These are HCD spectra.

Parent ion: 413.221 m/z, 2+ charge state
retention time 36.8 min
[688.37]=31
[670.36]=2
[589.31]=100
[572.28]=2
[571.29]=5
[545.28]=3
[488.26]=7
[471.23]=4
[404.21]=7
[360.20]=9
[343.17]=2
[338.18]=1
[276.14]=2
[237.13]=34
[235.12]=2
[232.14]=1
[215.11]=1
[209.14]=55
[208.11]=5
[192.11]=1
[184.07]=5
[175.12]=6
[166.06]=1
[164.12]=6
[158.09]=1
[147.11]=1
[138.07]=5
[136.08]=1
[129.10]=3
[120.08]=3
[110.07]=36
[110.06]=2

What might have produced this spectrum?
1) HVTQGAGR | 0.99

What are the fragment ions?
110.07: Imm-H | 158.09: y1-17 | 175.12: y1 | 209.14: a2 | 215.11: y2-17 | 232.14: y2 | 237.13: b2 | 338.18: b3 | 343.17: y4-17 | 360.20: y4 | 404.21: prec-18^2 | 471.23: y5-17 | 488.26: y5 | 571.29: y6-18 | 572.28: y6-17 | 589.31: y6 | 670.36: y7-18 | 688.37: y7

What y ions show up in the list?
y1, y2, y4, y5, y6 and y7.